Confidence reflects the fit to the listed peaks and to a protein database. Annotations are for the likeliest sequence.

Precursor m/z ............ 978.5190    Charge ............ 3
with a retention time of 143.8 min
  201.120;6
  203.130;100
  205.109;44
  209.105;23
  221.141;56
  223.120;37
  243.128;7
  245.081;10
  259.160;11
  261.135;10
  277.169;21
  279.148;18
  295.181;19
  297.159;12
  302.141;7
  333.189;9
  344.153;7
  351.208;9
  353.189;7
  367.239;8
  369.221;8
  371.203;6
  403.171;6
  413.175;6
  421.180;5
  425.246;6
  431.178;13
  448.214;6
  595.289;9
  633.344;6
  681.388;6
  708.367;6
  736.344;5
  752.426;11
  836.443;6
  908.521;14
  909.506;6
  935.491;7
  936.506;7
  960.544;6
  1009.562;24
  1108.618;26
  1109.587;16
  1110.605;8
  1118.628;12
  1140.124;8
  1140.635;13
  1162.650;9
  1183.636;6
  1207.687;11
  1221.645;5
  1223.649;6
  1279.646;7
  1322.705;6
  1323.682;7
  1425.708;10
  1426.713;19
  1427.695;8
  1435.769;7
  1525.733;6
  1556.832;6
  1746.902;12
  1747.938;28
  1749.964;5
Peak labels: none made
Potential peptides: no peptide assigned

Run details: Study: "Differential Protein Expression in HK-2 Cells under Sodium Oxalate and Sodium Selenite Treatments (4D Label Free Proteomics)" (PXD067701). The analysed material came from Homo sapiens. The sample: strain: HK-2; material: cells. Digested with trypsin. Acquired on Q Exactive with HCD.